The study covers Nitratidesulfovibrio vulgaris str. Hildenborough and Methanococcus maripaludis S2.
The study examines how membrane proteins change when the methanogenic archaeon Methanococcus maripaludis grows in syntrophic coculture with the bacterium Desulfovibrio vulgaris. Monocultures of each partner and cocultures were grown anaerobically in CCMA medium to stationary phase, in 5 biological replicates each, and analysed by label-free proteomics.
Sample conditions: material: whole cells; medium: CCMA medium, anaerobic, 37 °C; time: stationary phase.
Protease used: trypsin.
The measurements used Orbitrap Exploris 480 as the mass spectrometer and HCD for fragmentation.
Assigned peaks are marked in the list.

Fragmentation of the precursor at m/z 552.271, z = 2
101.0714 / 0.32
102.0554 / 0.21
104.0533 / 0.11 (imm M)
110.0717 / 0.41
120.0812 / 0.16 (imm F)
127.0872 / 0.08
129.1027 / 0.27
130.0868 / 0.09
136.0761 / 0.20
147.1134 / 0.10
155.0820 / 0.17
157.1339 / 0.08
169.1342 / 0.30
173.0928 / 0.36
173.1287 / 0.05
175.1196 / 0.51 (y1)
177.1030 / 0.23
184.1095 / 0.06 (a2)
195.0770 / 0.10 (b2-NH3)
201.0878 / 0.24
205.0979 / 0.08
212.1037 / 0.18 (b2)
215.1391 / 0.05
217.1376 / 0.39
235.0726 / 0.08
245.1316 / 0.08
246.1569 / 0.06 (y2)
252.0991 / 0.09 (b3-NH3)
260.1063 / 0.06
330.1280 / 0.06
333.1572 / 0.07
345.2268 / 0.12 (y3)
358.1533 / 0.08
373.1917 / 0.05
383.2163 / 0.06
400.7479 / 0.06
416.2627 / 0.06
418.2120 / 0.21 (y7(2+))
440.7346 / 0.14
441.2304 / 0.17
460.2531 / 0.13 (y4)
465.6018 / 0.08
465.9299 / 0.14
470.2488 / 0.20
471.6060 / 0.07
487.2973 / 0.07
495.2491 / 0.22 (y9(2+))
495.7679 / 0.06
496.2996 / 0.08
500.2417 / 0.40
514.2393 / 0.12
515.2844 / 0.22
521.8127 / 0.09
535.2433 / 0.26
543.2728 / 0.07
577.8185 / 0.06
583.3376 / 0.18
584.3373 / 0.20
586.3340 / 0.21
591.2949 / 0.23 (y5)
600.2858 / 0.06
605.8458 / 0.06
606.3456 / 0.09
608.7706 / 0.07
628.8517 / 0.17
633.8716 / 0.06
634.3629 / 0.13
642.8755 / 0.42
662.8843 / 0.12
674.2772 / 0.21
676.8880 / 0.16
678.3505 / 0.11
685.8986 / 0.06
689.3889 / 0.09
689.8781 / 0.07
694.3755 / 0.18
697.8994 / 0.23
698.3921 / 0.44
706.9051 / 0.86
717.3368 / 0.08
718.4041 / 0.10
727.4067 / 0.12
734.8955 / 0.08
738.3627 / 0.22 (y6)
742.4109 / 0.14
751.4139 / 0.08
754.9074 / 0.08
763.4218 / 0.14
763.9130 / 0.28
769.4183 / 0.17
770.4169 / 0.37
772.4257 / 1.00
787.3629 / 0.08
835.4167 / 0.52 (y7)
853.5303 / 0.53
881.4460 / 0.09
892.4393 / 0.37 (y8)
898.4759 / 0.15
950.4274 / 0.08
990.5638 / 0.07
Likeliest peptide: NPGPFMDVAR
Estimated confidence: 99%
Elemental formula: C48H74N14O14S
Calculated mass: 1102.5230 Da
Matched intensity: 19%
Cleavages seen: 9 of 9
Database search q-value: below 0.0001
Source protein: Glycosyl transferase, group 1 family protein (DVU_2635, Q728G8)
Residues: 247-256
Organism: Nitratidesulfovibrio vulgaris
Measured neutral mass: 1102.527 Da
Probable second peptide in the scan: GFQWLSHAR (2+), giving b2 205.0979, b3 333.1572, y3 383.2163, y4 470.2488, y5 583.3376, y6 769.4183